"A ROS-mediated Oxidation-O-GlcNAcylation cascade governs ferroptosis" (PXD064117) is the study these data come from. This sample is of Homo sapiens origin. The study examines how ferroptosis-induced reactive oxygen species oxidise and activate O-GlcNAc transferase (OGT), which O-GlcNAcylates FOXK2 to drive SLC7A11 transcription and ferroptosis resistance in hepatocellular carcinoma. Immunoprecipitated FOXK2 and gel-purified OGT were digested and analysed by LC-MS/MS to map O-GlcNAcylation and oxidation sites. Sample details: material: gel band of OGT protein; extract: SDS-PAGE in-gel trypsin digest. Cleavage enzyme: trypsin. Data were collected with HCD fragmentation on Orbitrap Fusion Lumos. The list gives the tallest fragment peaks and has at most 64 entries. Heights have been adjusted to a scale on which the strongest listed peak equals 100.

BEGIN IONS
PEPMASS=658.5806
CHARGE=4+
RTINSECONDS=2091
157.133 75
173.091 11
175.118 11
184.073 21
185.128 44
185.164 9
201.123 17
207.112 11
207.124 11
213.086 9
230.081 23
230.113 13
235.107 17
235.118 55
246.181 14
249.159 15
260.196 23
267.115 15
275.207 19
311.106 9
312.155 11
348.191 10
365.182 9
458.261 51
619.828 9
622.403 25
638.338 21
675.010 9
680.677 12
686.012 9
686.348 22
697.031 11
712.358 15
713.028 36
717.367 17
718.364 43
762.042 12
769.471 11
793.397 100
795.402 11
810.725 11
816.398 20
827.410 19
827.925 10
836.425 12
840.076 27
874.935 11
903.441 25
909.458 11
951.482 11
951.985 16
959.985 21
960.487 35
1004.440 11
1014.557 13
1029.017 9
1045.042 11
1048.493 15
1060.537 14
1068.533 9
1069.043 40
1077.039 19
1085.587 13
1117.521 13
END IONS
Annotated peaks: y2 +KK = 275.21; y5 +PHL = 622.40; y6 +F = 769.47; y8 +NM = 1014.56; y9 +A = 1085.59; y14++ = 827.93; y16++ +TF = 951.99; y17+++ +H = 680.68; y18++ +P = 1069.04; y18+++ = 713.03; y19+++ +M(+15.99) = 762.04; y20+++ +Y = 816.40; y21+++ +A = 840.08; b2 +LA = 185.13; b3 +Y = 348.19; y18-NH3++ = 1060.54; a2 = 157.13
First choice: LAYM(+15.99)PHTFFIGDHANMFPHLKK - 95%
Modified residues: oxidation on M4
Molecular formula: C124H179N31O29S2
Theoretical neutral mass: 2630.2926 Da
Error: +0.2 ppm
Explained intensity: 32%
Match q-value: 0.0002
Protein match: UDP-N-acetylglucosamine--peptide N-acetylglucosaminyltransferase 110 kDa subunit (OGT, O15294)
Residues: 696-717
Neutral mass: 2630.293 Da